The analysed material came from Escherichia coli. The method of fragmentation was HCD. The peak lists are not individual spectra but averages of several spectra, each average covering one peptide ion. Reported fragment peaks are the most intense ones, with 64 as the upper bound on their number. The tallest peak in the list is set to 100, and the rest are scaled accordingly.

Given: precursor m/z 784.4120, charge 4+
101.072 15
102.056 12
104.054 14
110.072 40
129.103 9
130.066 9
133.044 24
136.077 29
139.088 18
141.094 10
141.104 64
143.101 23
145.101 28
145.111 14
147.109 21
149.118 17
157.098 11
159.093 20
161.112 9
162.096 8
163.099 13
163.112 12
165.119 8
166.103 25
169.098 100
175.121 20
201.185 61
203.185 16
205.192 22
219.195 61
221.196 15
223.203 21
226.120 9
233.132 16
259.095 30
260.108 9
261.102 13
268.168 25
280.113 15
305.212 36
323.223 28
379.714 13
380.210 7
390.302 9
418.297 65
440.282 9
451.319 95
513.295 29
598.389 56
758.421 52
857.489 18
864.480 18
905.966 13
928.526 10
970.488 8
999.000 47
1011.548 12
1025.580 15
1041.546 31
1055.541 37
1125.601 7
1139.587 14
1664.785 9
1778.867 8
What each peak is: 451.319 y1 | 598.389 y2 | 758.421 y3 | 379.714 y3++ | 857.489 y4 | 928.526 y5 | 1025.580 y6 | 513.295 y6++ | 418.297 b1 | 864.480 b5 | 1011.548 b6 | 905.966 b13++ | 970.488 b14++ | 999.000 b15++ | 1055.541 b16++ | 1139.587 b18++ | 390.302 a1 | 268.168 internal GIP | 102.056 Imm-E | 133.044 Imm-C(cam) | 136.077 Imm-Y | 305.212 cleaved tag | 380.210 y3++ 13C
Call: [iTRAQ8plex]-LGPYEFIC[Carbamidomethyl]TGRPDEGIPAVC[Carbamidomethyl]FK[iTRAQ8plex] (confidence 99%)
PTMs: an iTRAQ 8-plex tag on the N-terminus, carbamidomethylation on C8, carbamidomethylation on C20 and an iTRAQ 8-plex tag on K22
Chemical formula: C128[13C]14H220N34[15N]2O39S2
Bonds covered: 12 of 21
Order not shown by the fragments: G2-E5, I7-D13